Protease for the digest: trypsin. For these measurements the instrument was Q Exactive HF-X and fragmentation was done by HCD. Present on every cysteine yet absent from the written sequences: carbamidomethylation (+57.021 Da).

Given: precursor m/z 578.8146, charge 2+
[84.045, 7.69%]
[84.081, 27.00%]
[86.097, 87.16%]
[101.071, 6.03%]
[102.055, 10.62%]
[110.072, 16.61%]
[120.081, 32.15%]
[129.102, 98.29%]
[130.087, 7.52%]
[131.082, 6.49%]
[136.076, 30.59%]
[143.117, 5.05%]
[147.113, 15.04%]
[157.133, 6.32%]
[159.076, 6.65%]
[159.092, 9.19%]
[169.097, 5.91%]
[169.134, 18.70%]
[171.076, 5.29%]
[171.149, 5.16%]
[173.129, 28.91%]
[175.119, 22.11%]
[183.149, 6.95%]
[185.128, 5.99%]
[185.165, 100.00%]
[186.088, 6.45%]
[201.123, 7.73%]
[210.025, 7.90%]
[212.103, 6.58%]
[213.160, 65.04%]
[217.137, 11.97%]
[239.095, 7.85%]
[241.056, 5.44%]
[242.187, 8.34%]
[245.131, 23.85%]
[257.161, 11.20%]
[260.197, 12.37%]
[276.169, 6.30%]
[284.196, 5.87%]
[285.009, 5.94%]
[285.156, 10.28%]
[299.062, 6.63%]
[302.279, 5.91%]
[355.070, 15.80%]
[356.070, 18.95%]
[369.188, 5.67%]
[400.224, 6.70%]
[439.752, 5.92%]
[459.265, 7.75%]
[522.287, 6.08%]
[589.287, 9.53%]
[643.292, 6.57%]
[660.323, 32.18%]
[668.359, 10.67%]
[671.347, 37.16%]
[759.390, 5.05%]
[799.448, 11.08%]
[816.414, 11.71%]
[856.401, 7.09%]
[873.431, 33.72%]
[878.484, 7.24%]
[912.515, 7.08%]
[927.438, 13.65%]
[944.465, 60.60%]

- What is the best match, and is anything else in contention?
  VLAGGVANRWN
Confidence in the match: 99%
Other possibilities: none in contention

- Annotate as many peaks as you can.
  imm(L/I) 86.097 | int(LA-28) 157.133 | imm(W) 159.092 | int(LA) 185.128 | a2 185.165 | int(AN) 186.088 | b2 213.160 | b3 284.196 | int(VAN) 285.156 | y4 589.287 | y5-17 643.292 | y5 660.323 | y6 759.390 | y7 816.414 | y8-17 856.401 | y8 873.431 | y9-17 927.438 | y9 944.465

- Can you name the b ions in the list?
  b2 and b3.

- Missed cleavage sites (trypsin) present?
  1 altogether: after R9.

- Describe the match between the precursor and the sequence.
  The error is -0.2 ppm relative to the theoretical m/z of 578.8147.

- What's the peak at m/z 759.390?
  m/z 759.390 corresponds to y6, i.e. the last 6 residues (VANRWN), charge 1+.